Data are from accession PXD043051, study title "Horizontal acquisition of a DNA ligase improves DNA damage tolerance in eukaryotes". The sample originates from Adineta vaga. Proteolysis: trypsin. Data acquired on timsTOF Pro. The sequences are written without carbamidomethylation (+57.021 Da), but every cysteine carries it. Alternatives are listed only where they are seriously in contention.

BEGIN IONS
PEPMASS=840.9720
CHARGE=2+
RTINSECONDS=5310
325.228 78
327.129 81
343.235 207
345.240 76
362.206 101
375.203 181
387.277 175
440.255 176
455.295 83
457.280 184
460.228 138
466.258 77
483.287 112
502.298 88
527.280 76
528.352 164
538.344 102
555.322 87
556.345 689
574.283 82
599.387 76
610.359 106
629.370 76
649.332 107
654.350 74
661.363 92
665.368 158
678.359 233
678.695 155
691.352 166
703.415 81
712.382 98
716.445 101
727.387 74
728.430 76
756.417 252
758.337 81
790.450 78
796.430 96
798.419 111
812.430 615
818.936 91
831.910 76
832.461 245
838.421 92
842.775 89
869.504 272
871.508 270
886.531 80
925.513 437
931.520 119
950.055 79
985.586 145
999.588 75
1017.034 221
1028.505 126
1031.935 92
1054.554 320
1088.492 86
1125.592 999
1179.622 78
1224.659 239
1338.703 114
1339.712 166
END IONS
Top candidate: unknown
Precursor neutral mass: 1679.929 Da